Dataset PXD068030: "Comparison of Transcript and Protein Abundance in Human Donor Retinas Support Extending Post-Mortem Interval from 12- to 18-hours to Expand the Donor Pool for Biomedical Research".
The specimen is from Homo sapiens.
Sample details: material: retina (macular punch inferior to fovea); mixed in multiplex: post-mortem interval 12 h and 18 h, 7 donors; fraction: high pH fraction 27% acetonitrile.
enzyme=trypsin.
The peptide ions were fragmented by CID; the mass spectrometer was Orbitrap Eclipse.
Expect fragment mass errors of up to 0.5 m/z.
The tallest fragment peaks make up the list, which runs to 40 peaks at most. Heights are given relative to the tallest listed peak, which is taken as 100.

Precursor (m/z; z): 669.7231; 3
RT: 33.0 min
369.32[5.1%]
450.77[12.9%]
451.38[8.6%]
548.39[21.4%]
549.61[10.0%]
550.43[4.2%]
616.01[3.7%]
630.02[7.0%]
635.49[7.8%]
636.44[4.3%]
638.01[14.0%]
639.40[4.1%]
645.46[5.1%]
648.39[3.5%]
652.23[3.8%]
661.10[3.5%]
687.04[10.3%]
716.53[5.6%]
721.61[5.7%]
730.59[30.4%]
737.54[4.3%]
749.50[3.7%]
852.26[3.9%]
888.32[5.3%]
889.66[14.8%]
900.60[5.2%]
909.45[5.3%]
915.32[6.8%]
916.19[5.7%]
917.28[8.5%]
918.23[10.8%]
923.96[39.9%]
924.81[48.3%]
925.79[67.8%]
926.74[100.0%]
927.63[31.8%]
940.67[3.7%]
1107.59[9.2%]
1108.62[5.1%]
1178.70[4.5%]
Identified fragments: {"451.38": "y_1", "548.39": "y_2", "635.49": "y_3", "749.50": "y_4", "909.45": "y_5", "1107.59": "y_7", "737.54": "b_1", "369.32": "b_1++", "900.60": "b_2", "450.77": "b_2++", "630.02": "b_5++", "687.04": "b_6++", "730.59": "b_7++", "636.44": "y_3 13C", "1108.62": "y_7 13C"}
Peptide call: [TMTpro]-K[TMTpro]YPTC[Carbamidomethyl]NSPK[TMTpro] - 99%
Molecular formula: C71[13C]21H150N16[15N]6O24S | Calculated mass: 2006.1441 Da | Precursor error: +1.7 ppm | Cleavages seen: 7 of 8 | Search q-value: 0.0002 | Protein: Receptor-type tyrosine-protein phosphatase zeta (PTPRZ1, P23471) | Location: 52-60 | Organism: Homo sapiens | Order not fixed by the main ion series: P3-T4